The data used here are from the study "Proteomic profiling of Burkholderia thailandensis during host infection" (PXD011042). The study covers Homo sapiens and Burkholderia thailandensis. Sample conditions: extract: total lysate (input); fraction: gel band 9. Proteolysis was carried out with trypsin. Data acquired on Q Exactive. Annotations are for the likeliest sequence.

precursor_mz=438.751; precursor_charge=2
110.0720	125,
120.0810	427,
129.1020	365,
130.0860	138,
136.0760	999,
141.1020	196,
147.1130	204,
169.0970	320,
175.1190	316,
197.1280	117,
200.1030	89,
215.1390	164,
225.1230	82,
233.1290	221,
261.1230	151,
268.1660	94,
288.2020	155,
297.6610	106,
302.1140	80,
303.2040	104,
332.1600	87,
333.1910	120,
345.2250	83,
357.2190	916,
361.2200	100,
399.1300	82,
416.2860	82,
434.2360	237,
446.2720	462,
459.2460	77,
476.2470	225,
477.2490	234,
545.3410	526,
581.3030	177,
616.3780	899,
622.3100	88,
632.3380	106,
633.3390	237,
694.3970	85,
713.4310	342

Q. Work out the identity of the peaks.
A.
136.0760: imm. Y
141.1020: internal PA-28
169.0970: internal PA
175.1190: y1
233.1290: a2
261.1230: b2
268.1660: internal PAV
332.1600: b3
345.2250: y3
357.2190: y7^2+
446.2720: y4
545.3410: y5
616.3780: y6
713.4310: y7

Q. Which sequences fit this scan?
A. YPAVTAVR (confidence 99%)

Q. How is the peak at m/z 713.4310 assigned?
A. For m/z 713.4310, the assignment is y7: the last 7 residues (PAVTAVR), charge 1+.

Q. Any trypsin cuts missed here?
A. No, none.

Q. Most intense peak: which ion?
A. Peak at m/z 136.0760, assigned imm. Y: the immonium ion of tyrosine.

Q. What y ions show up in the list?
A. y1, y3, y4, y5, y6 and y7.